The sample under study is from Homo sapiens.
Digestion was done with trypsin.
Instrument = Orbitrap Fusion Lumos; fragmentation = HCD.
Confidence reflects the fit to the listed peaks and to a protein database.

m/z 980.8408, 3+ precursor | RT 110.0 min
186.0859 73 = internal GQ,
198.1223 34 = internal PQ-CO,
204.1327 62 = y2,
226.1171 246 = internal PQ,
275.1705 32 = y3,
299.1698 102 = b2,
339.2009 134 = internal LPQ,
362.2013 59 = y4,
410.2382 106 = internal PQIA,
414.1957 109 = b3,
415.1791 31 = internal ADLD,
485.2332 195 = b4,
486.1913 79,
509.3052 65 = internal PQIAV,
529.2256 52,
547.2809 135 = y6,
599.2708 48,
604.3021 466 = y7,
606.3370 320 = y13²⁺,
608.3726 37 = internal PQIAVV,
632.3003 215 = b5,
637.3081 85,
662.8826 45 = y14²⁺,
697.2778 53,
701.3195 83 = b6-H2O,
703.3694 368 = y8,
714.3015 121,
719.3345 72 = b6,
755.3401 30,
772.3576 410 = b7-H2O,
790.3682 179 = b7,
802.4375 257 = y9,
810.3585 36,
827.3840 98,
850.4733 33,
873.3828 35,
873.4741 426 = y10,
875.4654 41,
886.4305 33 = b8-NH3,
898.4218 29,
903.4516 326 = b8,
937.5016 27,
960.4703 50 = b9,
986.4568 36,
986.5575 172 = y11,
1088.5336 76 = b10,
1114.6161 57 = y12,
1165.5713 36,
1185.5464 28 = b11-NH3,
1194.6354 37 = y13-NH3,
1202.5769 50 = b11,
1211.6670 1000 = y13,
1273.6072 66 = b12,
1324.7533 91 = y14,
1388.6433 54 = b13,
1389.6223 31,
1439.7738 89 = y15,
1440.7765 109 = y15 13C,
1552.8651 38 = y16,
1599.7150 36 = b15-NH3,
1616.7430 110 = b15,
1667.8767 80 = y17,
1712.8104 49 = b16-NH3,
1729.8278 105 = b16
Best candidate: (cam)-LQDAFSAIGQNADLDLPQIAVVGGQSAGK (0.65); or another sequence or form (0.35)
Observed mass: 2939.501 Da